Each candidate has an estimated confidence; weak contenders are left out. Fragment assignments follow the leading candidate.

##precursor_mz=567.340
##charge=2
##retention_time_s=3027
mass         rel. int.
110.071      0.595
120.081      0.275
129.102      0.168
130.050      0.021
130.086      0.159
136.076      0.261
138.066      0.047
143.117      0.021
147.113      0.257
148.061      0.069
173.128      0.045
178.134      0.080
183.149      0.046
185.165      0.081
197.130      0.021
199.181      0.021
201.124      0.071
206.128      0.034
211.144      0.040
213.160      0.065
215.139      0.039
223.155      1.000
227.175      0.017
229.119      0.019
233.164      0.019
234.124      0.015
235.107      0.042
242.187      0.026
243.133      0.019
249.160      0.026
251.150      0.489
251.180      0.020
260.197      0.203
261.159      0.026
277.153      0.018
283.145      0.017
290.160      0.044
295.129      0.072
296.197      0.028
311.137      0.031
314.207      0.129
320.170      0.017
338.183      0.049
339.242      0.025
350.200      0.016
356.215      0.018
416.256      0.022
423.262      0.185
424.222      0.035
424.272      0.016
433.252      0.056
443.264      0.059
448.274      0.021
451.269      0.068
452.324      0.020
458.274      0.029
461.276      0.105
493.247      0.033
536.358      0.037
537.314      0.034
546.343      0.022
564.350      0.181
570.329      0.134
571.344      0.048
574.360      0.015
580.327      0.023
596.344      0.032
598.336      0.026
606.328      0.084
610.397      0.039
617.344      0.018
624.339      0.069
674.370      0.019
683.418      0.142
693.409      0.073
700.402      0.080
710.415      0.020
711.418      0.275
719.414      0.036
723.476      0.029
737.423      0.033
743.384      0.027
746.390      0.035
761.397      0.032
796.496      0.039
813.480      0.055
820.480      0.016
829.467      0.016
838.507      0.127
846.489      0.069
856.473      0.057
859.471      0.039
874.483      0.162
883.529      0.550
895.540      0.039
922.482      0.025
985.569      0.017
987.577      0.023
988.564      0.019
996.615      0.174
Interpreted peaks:
* 110.071 = imm H
* 120.081 = imm F
* 129.102 = y(1)-H2O
* 130.086 = y(1)-NH3
* 136.076 = imm Y
* 147.113 = y(1)
* 173.128 = internal-IS-CO
* 199.181 = internal-IL-CO
* 201.124 = internal-IS
* 223.155 = a(2)
* 227.175 = internal-IL
* 233.164 = internal-LF-CO
* 242.187 = y(2)-H2O
* 251.150 = b(2)
* 260.197 = y(2)
* 261.159 = internal-LF
* 277.153 = y(4)-NH3^2+
* 283.145 = internal-FY-CO
* 296.197 = internal-ISI-H2O
* 311.137 = internal-FY
* 314.207 = internal-ISI
* 320.170 = b(3)-H2O
* 338.183 = b(3)
* 356.215 = b(6)^2+
* 423.262 = y(3)
* 424.222 = internal-LFY
* 433.252 = b(4)-H2O
* 451.269 = b(4)
* 461.276 = internal-SILF
* 536.358 = a(5)
* 546.343 = b(5)-H2O
* 564.350 = b(5)
* 570.329 = y(4)
* 683.418 = y(5)
* 693.409 = b(6)-H2O
* 711.418 = b(6)
* 796.496 = y(6)
* 846.489 = a(7)
* 856.473 = b(7)-H2O
* 874.483 = b(7)
* 883.529 = y(7)
* 987.577 = b(8)
* 996.615 = y(8)
Top hit: HISILFYLK
Estimated confidence: confident
Modified residues: none
Theoretical neutral mass: 1132.6645 Da
Share of listed intensity explained: 75%
Neutral mass: 1132.665 Da

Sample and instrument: Experimental condition: run type: standard. Fragmentation: HCD. Source: synthetic peptides.